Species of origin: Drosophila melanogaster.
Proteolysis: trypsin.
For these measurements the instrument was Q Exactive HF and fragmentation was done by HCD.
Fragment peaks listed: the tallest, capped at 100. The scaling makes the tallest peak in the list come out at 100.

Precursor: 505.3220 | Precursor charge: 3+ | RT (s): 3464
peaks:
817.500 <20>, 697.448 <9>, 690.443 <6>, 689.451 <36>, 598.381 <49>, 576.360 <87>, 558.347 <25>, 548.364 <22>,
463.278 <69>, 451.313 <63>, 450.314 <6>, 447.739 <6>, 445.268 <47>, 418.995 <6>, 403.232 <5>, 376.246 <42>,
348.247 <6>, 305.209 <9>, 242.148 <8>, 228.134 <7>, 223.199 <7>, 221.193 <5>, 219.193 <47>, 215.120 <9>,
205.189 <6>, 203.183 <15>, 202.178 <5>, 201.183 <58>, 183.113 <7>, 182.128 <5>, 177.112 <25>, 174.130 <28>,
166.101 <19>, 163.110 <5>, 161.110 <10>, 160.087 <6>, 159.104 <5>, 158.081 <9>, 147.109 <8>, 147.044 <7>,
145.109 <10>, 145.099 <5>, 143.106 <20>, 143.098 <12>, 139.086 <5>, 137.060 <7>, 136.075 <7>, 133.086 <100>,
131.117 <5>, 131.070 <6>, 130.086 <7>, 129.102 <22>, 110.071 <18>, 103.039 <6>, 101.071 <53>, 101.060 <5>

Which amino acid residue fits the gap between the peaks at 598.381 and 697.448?
The interval measures 99.067 and matches valine (V), residue mass 99.068.

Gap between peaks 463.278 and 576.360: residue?
gap=113.082; residue=leucine or isoleucine (L/I); residue mass=113.084

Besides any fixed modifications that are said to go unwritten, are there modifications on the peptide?
Yes. What should be reported: an iTRAQ 8-plex tag on the N-terminus and an iTRAQ 8-plex tag on K8.

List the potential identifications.
1) [+304.2054]-ASLLQVFK[+304.2054] (0.99)

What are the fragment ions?
| m/z | ion |
|---|---|
| 576.360 | b3+ |
| 463.278 | b2+ |
| 451.313 | y1+ |
| 101.071 | immonium Q |
| 598.381 | y2+ |
| 445.268 | b2-H2O+ |
| 376.246 | b1+ |
| 558.347 | b3-H2O+ |
| 548.364 | a3+ |
| 817.500 | b5+ |
| 697.448 | y3+ |
| 305.209 | tag ion |
| 242.148 | LQ internal |
| 228.134 | QV internal |